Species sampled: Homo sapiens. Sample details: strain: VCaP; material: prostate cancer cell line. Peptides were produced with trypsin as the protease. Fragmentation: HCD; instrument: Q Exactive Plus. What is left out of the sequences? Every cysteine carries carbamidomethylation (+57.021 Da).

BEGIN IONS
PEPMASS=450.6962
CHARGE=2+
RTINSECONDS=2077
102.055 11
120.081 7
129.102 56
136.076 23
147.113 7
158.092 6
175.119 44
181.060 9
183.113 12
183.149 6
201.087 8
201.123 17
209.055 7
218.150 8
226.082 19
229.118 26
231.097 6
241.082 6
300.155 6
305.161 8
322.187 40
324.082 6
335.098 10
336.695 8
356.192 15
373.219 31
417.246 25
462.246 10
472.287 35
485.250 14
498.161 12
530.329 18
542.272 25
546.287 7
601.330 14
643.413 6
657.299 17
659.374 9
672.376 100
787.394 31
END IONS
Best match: ENDGYFR
P(correct): 0.99
Chemical formula: C39H53N11O14 | Monoisotopic mass: 899.3773 Da | Precursor mass error: +0.6 ppm | Matched intensity: 30% | Backbone bonds with an ion: 5 of 6 | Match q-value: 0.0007 | Source protein: Rhophilin-2 (RHPN2, Q8IUC4) | Organism: Homo sapiens | Observed mass: 899.378 Da | Order taken from the database: E1-N2
Fragment annotation:
- 175.119: y1
- 322.187: y2
- 542.272: y4
- 136.076: immonium Y
- 226.082: b2-H2O
- 657.299: y5
- 485.250: y3
- 102.055: a1
- 305.161: y2-NH3
- 120.081: immonium F
- 158.092: y1-NH3
Probable second peptide in the scan: LDAEVPTR (2+), giving b2 229.118, b3 300.155, y3 373.219, y4 472.287, y5 601.330, y7 787.394